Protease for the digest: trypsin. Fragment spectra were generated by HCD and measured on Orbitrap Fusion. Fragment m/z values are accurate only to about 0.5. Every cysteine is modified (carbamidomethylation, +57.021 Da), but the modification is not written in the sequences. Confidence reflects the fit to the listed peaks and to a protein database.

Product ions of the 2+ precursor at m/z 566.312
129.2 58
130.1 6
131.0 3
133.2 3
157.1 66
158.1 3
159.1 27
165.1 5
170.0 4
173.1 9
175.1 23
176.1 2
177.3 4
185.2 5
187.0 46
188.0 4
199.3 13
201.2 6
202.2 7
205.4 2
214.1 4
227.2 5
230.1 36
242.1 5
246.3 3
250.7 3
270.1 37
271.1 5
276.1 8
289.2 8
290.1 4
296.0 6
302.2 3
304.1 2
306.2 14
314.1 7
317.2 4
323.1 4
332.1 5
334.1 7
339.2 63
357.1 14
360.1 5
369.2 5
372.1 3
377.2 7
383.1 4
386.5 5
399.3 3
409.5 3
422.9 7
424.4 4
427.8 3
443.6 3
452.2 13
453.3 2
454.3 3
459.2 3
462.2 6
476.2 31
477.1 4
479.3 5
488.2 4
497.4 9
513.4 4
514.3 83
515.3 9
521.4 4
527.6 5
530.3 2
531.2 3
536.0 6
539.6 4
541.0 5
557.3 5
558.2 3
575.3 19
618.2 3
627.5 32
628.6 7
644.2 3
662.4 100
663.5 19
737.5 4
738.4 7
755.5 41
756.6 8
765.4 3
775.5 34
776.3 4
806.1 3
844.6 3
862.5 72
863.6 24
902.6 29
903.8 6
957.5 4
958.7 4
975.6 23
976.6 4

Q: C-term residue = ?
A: Arginine, i.e. R.

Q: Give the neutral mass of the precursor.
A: 1130.609 Da, which is the difference m/z − 1.00728 multiplied by 2.

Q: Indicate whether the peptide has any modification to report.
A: Yes, carbamylation on the N-terminus.

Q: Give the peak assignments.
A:
- 175.1: y1
- 290.1: y2
- 476.2: y3
- 575.3: y4
- 662.4: y5
- 775.5: y6
- 862.5: y7
- 975.6: y8
- 157.1: b1
- 270.1: b2
- 357.1: b3
- 459.2: y3-NH3
- 339.2: b3-H2O
- 452.2: b4-H2O
- 129.2: a1
- 159.1: W immonium
- 453.3: b4-H2O M+1
- 477.1: y3 M+1
- 663.5: y5 M+1
- 776.3: y6 M+1
- 863.6: y7 M+1
- 976.6: y8 M+1

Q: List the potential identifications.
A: [+43.0058]-LLSISVWDR
How sure: high, 90%
Competing matches: none in contention

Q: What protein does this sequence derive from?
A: Ribosome-recycling factor (frr, A9W4H6), residues 66 to 74.

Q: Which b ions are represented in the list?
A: b1, b2 and b3.

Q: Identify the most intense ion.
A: The ion observed at m/z 662.4 is y5. It represents the last 5 residues (SVWDR), charge 1+.